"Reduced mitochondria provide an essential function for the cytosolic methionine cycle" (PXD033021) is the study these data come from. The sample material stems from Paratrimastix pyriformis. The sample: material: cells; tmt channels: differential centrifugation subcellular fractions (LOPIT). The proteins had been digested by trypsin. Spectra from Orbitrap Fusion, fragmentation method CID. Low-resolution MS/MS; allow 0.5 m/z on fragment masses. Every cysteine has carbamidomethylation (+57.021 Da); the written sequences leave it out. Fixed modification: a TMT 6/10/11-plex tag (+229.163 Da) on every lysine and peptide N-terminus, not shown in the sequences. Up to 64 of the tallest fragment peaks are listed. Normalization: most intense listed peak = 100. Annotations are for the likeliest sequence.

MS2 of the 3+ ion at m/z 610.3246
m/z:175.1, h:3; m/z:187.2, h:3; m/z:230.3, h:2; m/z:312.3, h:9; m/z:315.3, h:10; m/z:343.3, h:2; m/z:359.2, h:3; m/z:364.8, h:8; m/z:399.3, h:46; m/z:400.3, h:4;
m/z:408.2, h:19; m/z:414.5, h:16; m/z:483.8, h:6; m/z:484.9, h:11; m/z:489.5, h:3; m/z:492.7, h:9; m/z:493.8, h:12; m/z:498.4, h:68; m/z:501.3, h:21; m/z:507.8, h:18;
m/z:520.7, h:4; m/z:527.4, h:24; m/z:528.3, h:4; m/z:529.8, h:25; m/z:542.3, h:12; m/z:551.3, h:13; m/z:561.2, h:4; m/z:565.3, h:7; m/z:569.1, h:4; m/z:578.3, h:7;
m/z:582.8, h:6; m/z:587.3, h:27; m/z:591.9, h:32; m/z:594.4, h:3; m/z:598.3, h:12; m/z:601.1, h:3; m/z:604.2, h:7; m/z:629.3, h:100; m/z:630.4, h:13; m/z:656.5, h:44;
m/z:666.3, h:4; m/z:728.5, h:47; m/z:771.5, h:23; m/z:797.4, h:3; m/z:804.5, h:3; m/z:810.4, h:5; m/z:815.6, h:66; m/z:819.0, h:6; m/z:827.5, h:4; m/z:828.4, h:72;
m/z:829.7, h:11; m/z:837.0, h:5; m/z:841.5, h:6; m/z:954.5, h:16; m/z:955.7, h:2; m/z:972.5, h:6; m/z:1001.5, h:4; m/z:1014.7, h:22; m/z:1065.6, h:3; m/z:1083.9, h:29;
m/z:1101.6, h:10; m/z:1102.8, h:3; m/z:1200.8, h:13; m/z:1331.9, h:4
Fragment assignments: {"175.1": "y1 +R", "312.3": "y2 +H", "399.3": "y3 +S", "498.4": "y4 +V", "629.3": "y5 +M", "728.5": "y6 +V", "364.8": "y6(2+)", "815.6": "y7 +S", "408.2": "y7(2+)", "1001.5": "y8 +W", "501.3": "y8(2+)", "529.8": "y9(2+) +G", "587.3": "y10(2+) +N(deam)", "343.3": "b1 +L", "414.5": "b2 +A", "527.4": "b3 +L", "656.5": "b4 +E", "771.5": "b5 +N(deam)", "1014.7": "b7 +GW", "507.8": "b7(2+)", "1101.6": "b8 +S", "551.3": "b8(2+)", "1200.8": "b9 +V", "601.1": "b9(2+)", "1331.9": "b10 +M", "542.3": "b8-H2O(2+)", "591.9": "b9-H2O(2+)", "819.0": "b13-H2O(2+)", "315.3": "a1 or y5(2+)", "492.7": "y8-H2O(2+) or y8-NH3(2+)", "828.4": "b6 or b13(2+)", "400.3": "y3 iso1", "528.3": "b3 iso1", "630.4": "y5 iso1", "1102.8": "b8 iso1"}
Call: LALEN(deam)GWSVMVSHR (confidence 0.99)
Chemical formula: C78[13C]4H130N21[15N]O23S
Calculated monoisotopic mass: 1827.9504 Da
Mass error: +0.8 ppm
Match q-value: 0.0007
Source protein: phosphopyruvate hydratase (PAPYR_1396, A0SNX4)
Position in protein: 363-376
Protein's organism: Paratrimastix pyriformis
Observed mass: 1827.952 Da
Residues the ladder does not order: none